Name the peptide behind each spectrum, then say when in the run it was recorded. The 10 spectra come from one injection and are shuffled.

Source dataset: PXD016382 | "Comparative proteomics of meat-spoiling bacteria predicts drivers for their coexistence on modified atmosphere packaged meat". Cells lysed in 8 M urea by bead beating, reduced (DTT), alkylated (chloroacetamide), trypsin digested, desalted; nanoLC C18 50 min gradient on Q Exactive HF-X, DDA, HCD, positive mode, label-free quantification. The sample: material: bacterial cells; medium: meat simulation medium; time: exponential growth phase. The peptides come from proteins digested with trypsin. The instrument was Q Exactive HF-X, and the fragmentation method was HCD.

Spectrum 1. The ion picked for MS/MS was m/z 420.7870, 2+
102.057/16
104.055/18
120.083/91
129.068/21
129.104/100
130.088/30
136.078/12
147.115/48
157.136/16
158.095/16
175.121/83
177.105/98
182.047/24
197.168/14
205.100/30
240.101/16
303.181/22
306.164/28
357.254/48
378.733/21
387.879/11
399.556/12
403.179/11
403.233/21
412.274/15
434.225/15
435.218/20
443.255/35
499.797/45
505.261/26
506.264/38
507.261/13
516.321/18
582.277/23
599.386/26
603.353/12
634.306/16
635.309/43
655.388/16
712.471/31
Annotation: 147.12 = y1+ +K, 357.25 = y3+ +PI, 599.39 = y5+ +EI, 712.47 = y6+ +L, 130.09 = y1-NH3+, 412.27 = precursor-NH3++
Likeliest peptide: KLEIPIK
Est. probability: 90%
Close rivals: KELIPLK [5%]
The evidence is split between these peptides.
Retention time: 33.6 min

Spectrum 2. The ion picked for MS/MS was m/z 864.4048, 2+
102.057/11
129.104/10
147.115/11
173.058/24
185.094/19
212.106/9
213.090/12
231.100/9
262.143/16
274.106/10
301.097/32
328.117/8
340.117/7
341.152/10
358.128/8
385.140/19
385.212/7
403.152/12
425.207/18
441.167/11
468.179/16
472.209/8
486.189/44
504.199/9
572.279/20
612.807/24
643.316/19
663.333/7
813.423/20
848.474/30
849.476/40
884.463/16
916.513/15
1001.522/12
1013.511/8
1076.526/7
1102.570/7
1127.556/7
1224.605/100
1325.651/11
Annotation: 147.12 = y1+ +K, 262.14 = y2+ +D, 425.21 = y3+ +Y, 572.28 = y4+ +F, 643.32 = y5+ +A, 813.42 = y7+ +GL, 884.46 = y8+ +A, 1013.51 = y9+ +E, 1127.56 = y10+ +N, 1224.61 = y11+ +P, 612.81 = y11++, 1325.65 = y12+ +T, 663.33 = y12++, 173.06 = b2+ +GD, 403.15 = b4+ +ET, 504.20 = b5+ +T, 129.10 = y1-H2O+, 385.14 = b4-H2O+, 486.19 = b5-H2O+, 274.11 = a3+, 212.11 = int. PN, 213.09 = int. ET-H2O, 231.10 = int. ET, 341.15 = int. PNE, 102.06 = imm. E
Likeliest peptide: GDETTPNEAGLAFYDK
Est. probability: 99%
Retention time: 45.3 min

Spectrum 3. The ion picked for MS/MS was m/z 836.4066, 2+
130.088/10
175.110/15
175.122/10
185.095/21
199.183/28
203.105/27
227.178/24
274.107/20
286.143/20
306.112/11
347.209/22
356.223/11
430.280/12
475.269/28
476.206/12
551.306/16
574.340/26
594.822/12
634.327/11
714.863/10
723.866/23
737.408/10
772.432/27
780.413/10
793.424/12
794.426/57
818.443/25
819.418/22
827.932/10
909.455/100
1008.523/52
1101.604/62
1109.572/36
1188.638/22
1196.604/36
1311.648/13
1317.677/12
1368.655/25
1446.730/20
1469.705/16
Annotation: 175.12 = y1+ +R, 347.21 = y3+ +TA, 475.27 = y4+ +Q, 574.34 = y5+ +V, 737.41 = y6+ +Y, 794.43 = y7+ +G, 909.46 = y8+ +D, 1008.52 = y9+ +V, 1109.57 = y10+ +T, 1196.60 = y11+ +S, 1311.65 = y12+ +D, 1368.66 = y13+ +G, 1469.71 = y14+ +T, 203.11 = b2+ +TT, 476.21 = b5+ +TGD, 185.10 = b2-H2O+, 286.14 = b3-H2O+, 175.11 = a2+, 274.11 = int. TGD
Likeliest peptide: TTTGDSTVDGYVQTAR
Est. probability: 99%
Retention time: 37.3 min

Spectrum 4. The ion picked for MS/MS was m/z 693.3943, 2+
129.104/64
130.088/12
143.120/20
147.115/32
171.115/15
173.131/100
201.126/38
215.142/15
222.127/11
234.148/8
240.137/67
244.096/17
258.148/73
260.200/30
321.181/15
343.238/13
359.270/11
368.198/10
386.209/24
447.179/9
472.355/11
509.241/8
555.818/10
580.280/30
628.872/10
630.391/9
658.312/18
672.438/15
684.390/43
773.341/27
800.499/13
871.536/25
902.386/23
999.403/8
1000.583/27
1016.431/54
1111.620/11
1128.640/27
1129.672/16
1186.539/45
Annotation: 147.12 = y1+ +K, 260.20 = y2+ +L, 359.27 = y3+ +V, 472.36 = y4+ +L, 672.44 = y6+ +AE, 800.50 = y7+ +Q, 871.54 = y8+ +A, 1000.58 = y9+ +E, 1128.64 = y10+ +Q, 628.87 = y11++ +K, 258.15 = b2+ +EK, 386.21 = b3+ +Q, 129.10 = y1-H2O+, 130.09 = y1-NH3+, 1111.62 = y10-NH3+, 555.82 = y10-H2O++, 240.14 = b2-H2O+, 368.20 = b3-H2O+, 684.39 = precursor-H2O++
Likeliest peptide: EKQEAQAELVLK
Est. probability: 99%
Further peaks fit a co-eluting peptide: SLGLNEDSSYSSK, 2+, precursor 693.83. Ions: 201.13 = b2+, 234.15 = y2+, 321.18 = y3+, 658.31 = y6+, 773.34 = y7+, 902.39 = y8+, 1016.43 = y9+, 1186.54 = y11+
Retention time: 36.3 min

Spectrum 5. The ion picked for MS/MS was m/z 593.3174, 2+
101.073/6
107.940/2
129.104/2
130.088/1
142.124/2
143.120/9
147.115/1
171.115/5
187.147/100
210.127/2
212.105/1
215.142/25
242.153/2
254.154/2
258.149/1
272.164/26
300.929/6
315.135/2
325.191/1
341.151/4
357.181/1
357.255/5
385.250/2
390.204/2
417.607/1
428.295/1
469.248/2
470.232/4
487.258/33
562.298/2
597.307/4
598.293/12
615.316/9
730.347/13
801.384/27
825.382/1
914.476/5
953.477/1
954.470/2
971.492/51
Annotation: 147.12 = y1+ +K, 390.20 = y3+ +NE, 487.26 = y4+ +P, 615.32 = y5+ +Q, 730.35 = y6+ +D, 801.38 = y7+ +A, 914.48 = y8+ +L, 971.49 = y9+ +G, 215.14 = b2+ +TL, 272.16 = b3+ +G, 385.25 = b4+ +L, 129.10 = y1-H2O+, 130.09 = y1-NH3+, 258.15 = y2-H2O+, 469.25 = y4-H2O+, 470.23 = y4-NH3+, 597.31 = y5-H2O+, 598.29 = y5-NH3+, 953.48 = y9-H2O+, 954.47 = y9-NH3+, 254.15 = b3-H2O+, 187.15 = a2+, 357.26 = a4+, 143.12 = int. LG-CO, 171.12 = int. LG, 212.11 = int. PN, 242.15 = int. GLA, 315.14 = int. ADQ, 341.15 = int. DQP, 357.18 = int. GLAD, 101.07 = imm. Q
Likeliest peptide: TLGLADQPNEK
Est. probability: 99%
Retention time: 35.2 min

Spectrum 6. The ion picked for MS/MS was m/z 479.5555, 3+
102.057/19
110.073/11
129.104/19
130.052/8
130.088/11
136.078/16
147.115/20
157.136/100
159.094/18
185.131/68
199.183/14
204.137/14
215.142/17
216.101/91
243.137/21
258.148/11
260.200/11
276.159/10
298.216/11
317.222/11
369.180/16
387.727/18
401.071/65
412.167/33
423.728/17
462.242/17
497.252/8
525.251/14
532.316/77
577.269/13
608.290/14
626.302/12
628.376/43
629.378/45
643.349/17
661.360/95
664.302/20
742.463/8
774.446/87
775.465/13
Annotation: 147.12 = y1+ +K, 276.16 = y2+ +E, 462.24 = y3+ +W, 577.27 = y4+ +D, 664.30 = y5+ +S, 129.10 = y1-H2O+, 130.09 = y1-NH3+, 258.15 = y2-H2O+, 412.17 = b3-H2O+, 525.25 = b4-H2O+, 626.30 = b5-H2O+, 102.06 = a1+, 110.07 = imm. H, 136.08 = imm. Y, 159.09 = imm. W
Likeliest peptide: EYHLTESDWEK
Est. probability: 99%
Further peaks fit a co-eluting peptide: ALIEGGTLGK, 2+, precursor 479.79. Ions: 185.13 = b2+, 204.14 = y2+, 298.22 = b3+, 317.22 = y3+, 532.32 = y6+, 661.36 = y7+, 774.45 = y8+
Retention time: 39.3 min

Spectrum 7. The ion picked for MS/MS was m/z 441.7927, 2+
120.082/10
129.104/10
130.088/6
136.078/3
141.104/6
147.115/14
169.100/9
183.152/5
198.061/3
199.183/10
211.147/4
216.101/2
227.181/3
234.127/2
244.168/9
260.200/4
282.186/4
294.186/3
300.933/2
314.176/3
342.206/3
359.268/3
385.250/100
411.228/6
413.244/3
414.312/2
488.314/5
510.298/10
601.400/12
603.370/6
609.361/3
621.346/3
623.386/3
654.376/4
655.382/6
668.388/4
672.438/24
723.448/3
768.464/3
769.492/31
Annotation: 147.12 = y1+ +K, 260.20 = y2+ +L, 359.27 = y3+ +V, 488.31 = y4+ +E, 601.40 = y5+ +I, 672.44 = y6+ +A, 769.49 = y7+ +P, 385.25 = y7++, 211.15 = b2+ +IP, 282.19 = b3+ +A, 623.39 = b6+ +IEV, 129.10 = y1-H2O+, 130.09 = y1-NH3+, 183.15 = a2+, 141.10 = int. PA-CO, 169.10 = int. PA, 314.18 = int. AIE, 342.21 = int. IEV, 411.23 = int. PAIE, 413.24 = int. AIEV, 510.30 = int. PAIEV
Likeliest peptide: IPAIEVLK
Est. probability: 99%
Retention time: 48.4 min

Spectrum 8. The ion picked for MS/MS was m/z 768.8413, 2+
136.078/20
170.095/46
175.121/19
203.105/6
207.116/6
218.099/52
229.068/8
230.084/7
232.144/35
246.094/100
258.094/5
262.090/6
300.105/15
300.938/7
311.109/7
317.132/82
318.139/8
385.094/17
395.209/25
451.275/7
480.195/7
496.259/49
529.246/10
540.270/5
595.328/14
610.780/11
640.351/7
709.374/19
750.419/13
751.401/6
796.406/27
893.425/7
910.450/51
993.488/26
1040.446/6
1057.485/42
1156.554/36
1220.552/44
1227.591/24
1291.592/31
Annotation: 175.12 = y1+ +R, 232.14 = y2+ +G, 395.21 = y3+ +Y, 496.26 = y4+ +T, 595.33 = y5+ +V, 709.37 = y6+ +N, 796.41 = y7+ +S, 910.45 = y8+ +N, 1057.49 = y9+ +M(ox), 529.25 = y9++, 1220.55 = y10+ +Y, 610.78 = y10++, 1291.59 = y11+ +A, 246.09 = b2+ +NM, 317.13 = b3+ +A, 480.20 = b4+ +Y, 893.43 = y8-NH3+, 993.49 = y9-CH4SO+, 1156.55 = y10-CH4SO+, 1227.59 = y11-CH4SO+, 229.07 = b2-NH3+, 300.11 = b3-NH3+, 218.10 = a2+, 262.09 = int. M(ox)N, 311.11 = int. YM(ox), 136.08 = imm. Y
Likeliest peptide: NMAYM(ox)NSNVTYGR
Est. probability: 99%
Retention time: 34.5 min

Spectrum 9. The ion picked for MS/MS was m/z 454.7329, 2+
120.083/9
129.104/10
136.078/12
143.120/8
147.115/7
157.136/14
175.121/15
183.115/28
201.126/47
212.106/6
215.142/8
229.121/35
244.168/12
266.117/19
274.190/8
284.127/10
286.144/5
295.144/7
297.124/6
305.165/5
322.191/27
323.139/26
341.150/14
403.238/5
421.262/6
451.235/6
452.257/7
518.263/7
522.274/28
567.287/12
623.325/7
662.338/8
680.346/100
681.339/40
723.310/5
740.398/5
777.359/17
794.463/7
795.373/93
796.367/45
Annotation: 175.12 = y1+ +R, 322.19 = y2+ +F, 451.24 = y3+ +E, 522.27 = y4+ +A, 623.33 = y5+ +T, 680.35 = y6+ +G, 795.37 = y7+ +D, 229.12 = b2+ +ID, 286.14 = b3+ +G, 305.17 = y2-NH3+, 662.34 = y6-H2O+, 777.36 = y7-H2O+, 201.13 = a2+, 120.08 = imm. F
Likeliest peptide: IDGTAEFR
Est. probability: 99%
Retention time: 34.1 min

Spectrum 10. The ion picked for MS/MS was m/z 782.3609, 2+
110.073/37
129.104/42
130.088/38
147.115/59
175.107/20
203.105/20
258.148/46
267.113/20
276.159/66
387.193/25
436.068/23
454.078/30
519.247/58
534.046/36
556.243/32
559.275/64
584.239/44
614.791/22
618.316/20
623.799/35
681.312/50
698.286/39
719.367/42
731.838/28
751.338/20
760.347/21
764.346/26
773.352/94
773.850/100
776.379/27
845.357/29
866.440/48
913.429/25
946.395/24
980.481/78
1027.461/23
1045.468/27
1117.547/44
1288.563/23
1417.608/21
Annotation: 147.12 = y1+ +K, 276.16 = y2+ +E, 519.25 = y4+ +NE, 618.32 = y5+ +V, 719.37 = y6+ +T, 866.44 = y7+ +F, 980.48 = y8+ +N, 1117.55 = y9+ +H, 559.28 = y9++, 623.80 = y10++ +E, 681.31 = y11++ +D, 731.84 = y12++ +T, 203.11 = b2+ +TT, 584.24 = b5+ +DEH, 698.29 = b6+ +N, 845.36 = b7+ +F, 946.40 = b8+ +T, 1045.47 = b9+ +V, 1288.56 = b11+ +NE, 1417.61 = b12+ +E, 129.10 = y1-H2O+, 130.09 = y1-NH3+, 258.15 = y2-H2O+, 387.19 = y3-H2O+, 614.79 = y10-H2O++, 1027.46 = b9-H2O+, 175.11 = a2+, 556.24 = a5+, 773.35 = precursor-H2O++, 773.85 = precursor-NH3++, 267.11 = int. EH, 110.07 = imm. H
Likeliest peptide: TTDEHNFTVNEEK
Est. probability: 99%
Retention time: 29.6 min